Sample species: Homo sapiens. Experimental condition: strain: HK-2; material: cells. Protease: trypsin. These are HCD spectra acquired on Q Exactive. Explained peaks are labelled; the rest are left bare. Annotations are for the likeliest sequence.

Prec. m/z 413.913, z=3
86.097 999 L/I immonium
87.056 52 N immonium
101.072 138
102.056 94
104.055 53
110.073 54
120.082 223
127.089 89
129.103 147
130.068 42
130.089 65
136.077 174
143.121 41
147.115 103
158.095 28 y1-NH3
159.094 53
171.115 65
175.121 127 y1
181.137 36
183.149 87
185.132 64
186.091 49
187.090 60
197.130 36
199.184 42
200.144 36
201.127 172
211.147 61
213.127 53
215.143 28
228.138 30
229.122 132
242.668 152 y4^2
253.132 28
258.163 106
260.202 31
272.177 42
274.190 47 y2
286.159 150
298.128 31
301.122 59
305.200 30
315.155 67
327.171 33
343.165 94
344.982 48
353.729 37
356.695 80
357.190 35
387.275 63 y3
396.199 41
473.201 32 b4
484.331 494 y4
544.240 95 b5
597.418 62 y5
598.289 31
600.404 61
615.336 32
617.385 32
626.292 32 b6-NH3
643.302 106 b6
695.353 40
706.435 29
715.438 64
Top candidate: DKNDAVLPLVR (99%)
Molecular formula: C54H94N16O17
Matched intensity: 40%
From protein: Ras GTPase-activating protein 2 (RASA2, Q15283)
Protein positions: 356-366